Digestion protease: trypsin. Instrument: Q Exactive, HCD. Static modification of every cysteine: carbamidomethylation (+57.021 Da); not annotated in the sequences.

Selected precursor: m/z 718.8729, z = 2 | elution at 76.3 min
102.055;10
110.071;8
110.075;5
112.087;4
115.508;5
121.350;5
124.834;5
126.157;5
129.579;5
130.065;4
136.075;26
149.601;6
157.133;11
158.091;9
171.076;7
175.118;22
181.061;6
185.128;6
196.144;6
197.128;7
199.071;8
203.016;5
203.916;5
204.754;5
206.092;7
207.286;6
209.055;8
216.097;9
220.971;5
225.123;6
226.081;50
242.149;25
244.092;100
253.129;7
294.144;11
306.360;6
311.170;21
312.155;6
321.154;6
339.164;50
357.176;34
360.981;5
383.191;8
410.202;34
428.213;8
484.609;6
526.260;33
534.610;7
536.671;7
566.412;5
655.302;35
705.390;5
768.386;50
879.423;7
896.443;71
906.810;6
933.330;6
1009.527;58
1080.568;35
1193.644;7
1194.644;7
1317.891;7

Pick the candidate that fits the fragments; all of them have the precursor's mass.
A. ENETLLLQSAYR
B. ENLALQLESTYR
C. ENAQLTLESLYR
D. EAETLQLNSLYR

B: ENLALQLESTYR.

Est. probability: 0.99
Interpreted peaks: 102.055 = a1, 112.087 = immonium R-NH3, 136.075 = immonium Y, 157.133 = int. LA-CO, 158.091 = y1-NH3, 175.118 = y1, 185.128 = int. LA, 216.097 = a2, 226.081 = b2-H2O, 242.149 = int. LQ, 244.092 = b2, 321.154 = y2-NH3, 339.164 = b3-H2O, 357.176 = b3, 410.202 = b4-H2O, 428.213 = b4, 526.260 = y4, 655.302 = y5, 768.386 = y6, 879.423 = y7-NH3, 896.443 = y7, 1009.527 = y8, 1080.568 = y9, 1193.644 = y10, 1194.644 = y10 M+1